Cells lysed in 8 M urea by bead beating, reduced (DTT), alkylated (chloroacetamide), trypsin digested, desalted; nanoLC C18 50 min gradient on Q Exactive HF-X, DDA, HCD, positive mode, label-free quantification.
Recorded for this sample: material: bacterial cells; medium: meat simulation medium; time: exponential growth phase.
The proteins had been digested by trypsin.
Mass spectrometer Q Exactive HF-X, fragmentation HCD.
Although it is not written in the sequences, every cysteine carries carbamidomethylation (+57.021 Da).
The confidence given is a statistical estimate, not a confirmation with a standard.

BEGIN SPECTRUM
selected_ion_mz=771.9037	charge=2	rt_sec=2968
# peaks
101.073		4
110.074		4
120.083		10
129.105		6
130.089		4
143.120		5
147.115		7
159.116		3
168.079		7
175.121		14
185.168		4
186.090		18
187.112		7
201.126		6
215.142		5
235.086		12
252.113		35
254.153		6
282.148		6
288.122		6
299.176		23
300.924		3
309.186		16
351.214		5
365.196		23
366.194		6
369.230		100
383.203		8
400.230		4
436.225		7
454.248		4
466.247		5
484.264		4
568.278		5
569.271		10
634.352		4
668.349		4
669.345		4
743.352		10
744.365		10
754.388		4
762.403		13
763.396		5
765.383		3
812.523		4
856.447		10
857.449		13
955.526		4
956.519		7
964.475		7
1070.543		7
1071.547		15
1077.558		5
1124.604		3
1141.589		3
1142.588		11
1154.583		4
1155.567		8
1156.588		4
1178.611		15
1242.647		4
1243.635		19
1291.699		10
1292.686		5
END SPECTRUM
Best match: NHLTLAQMQDMIK
Reliability: 0.90
Formula: C65H111N19O20S2
Precursor mass error: +15.2 ppm
Order not fixed by the main ion series: N1-H2, A6-Q7, M8-I12
Peaks accounted for:
  147.12 y1
  765.38 y6
  964.48 y8
  1077.56 y9
  1178.61 y10
  1291.70 y11
  252.11 b2
  365.20 b3
  466.25 b4
  129.11 y1-H2O
  130.09 y1-NH3
  235.09 b2-NH3
  568.28 b10-NH3²⁺
  763.40 p-NH3²⁺
  101.07 Q immonium
  110.07 H immonium